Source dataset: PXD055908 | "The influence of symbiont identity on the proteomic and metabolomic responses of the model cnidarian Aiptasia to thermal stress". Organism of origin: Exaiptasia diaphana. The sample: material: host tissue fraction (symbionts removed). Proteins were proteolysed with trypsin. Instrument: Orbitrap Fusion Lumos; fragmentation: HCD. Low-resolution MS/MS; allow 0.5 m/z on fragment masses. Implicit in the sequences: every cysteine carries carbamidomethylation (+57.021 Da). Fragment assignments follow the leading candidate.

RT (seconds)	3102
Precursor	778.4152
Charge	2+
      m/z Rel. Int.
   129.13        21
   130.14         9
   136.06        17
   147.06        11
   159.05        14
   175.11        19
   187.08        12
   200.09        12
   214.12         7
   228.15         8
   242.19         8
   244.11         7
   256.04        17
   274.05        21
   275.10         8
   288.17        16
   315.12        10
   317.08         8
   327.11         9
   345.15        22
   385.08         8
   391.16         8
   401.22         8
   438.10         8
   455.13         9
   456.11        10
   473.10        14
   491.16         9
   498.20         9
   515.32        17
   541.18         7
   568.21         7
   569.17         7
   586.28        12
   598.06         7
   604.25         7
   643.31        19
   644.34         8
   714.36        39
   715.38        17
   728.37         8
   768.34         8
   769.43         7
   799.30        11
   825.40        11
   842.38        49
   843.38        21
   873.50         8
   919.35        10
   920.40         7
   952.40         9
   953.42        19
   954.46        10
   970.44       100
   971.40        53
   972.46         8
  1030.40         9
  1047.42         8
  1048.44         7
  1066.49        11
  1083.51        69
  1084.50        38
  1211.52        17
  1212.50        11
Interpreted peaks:
175.11 → y1+
288.17 → y2+
401.22 → y3+
515.32 → y4+
643.31 → y5+
714.36 → y6+
970.44 → y8+
1083.51 → y9+
1211.52 → y10+
159.05 → b2+
274.05 → b3+
345.15 → b4+
473.10 → b5+
586.28 → b6+
498.20 → y4-NH3+
256.04 → b3-H2O+
327.11 → b4-H2O+
455.13 → b5-H2O+
456.11 → b5-NH3+
568.21 → b6-H2O+
317.08 → a4+
825.40 → y7-NH3+ or b8-NH3+
842.38 → y7+ or b8+
644.34 → y5+ isotope
715.38 → y6+ isotope
971.40 → y8+ isotope
1084.50 → y9+ isotope
1212.50 → y10+ isotope
Suggested sequence: GTDAQIQQAQNIIR
Est. probability: 0.99
Modified residues: none
Calculated monoisotopic mass: 1554.8114 Da
Mass error: +2.8 ppm
Explained intensity: 64%
Backbone bonds with an ion: 11 of 13
Residues the ladder does not order: G1-T2